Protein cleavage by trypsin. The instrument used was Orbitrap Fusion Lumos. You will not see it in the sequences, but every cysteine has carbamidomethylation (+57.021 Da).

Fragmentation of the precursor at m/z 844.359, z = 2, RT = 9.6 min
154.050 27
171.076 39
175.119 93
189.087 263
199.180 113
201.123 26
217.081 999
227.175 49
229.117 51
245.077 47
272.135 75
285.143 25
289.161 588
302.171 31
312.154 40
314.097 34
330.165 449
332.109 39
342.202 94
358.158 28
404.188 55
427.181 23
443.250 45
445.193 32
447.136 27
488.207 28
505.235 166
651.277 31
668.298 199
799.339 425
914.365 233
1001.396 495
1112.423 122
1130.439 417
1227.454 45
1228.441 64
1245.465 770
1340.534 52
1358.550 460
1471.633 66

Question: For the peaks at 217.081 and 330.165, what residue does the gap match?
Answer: The gap is 113.084, which matches leucine or isoleucine (L/I), residue mass 113.084.

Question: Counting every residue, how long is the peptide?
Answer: 14 residues in total.

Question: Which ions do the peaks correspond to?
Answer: 175.12 = y1 +R, 289.16 = y2 +N, 404.19 = y3 +D, 505.24 = y4 +T, 668.30 = y5 +Y, 799.34 = y6 +M, 914.37 = y7 +D, 1001.40 = y8 +S, 1130.44 = y9 +E, 1245.47 = y10 +D, 1358.55 = y11 +L, 1471.63 = y12 +I, 217.08 = b2 +SE, 330.17 = b3 +I, 443.25 = b4 +L, 272.14 = y2-NH3, 488.21 = y4-NH3, 651.28 = y5-NH3, 1112.42 = y9-H2O, 1227.45 = y10-H2O, 1228.44 = y10-NH3, 1340.53 = y11-H2O, 312.15 = b3-H2O, 189.09 = a2, 302.17 = a3, 199.18 = internal-IL-CO, 201.12 = internal-LD-CO, 227.18 = internal-IL, 229.12 = internal-LD, 245.08 = internal-DE, 314.10 = internal-DES-H2O, 332.11 = internal-DES, 342.20 = internal-ILD, 358.16 = internal-LDE, 445.19 = internal-LDES, 447.14 = internal-DESD

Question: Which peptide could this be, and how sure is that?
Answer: SEILDESDMYTDNR
Reliability: 99%

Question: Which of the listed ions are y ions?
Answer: y1, y2, y3, y4, y5, y6, y7, y8, y9, y10, y11 and y12.

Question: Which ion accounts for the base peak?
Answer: That's b2 at m/z 217.081, in other words the first 2 residues (SE), charge 1+.

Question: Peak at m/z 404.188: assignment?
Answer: m/z 404.188 is labelled y3, which refers to the last 3 residues (DNR), charge 1+.